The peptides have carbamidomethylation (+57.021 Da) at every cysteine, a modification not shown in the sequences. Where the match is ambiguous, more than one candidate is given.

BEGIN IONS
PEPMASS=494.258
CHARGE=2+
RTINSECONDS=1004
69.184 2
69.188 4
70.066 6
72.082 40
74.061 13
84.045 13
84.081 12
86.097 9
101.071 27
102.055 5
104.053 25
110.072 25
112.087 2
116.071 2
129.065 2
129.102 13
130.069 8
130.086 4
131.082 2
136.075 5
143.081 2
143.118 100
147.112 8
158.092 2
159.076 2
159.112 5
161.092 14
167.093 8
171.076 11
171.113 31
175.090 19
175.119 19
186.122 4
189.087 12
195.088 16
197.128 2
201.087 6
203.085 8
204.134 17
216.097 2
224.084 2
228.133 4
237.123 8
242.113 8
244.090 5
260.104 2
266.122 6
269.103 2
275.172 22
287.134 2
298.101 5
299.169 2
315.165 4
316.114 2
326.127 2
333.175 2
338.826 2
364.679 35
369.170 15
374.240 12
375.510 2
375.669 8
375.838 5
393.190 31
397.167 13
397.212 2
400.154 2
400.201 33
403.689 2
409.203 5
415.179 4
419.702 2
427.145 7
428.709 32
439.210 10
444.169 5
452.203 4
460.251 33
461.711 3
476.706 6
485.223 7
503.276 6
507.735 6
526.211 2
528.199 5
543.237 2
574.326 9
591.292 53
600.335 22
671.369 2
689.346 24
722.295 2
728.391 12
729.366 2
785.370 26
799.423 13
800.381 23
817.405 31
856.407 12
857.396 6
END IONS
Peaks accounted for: 72.082 (imm V), 84.045 (imm E-H2O), 84.081 (imm K-NH3), 101.071 (imm Q), 102.055 (imm E), 129.102 (y1-H2O), 130.086 (y1-NH3), 143.118 (a2), 147.112 (y1), 171.113 (b2), 186.122 (y2-H2O), 204.134 (y2), 228.133 (int VAG), 275.172 (y3), 298.101 (int DAE-H2O), 299.169 (b3), 316.114 (int DAE), 374.240 (y4), 397.167 (b4-NH3), 400.201 (y8-H2O++), 409.203 (y8++), 415.179 (int DAEV), 503.276 (y5), 574.326 (y6), 689.346 (y7), 800.381 (y8-NH3), 817.405 (y8)
Peptide matches: {"AVQDAEVAGK": 0.99}
Modifications: none | Chemical formula: C41H70N12O16 | Matched intensity: 42% | Backbone bonds with an ion: 8 of 9 | Residues whose order the peaks leave open: A1-V2

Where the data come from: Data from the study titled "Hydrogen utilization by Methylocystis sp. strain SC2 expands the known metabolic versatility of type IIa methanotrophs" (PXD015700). Species of origin: Methylocystis hydrogenophila. Sample conditions: strain: SC2; material: cells. Protease: trypsin. The peptides were measured on Q Exactive.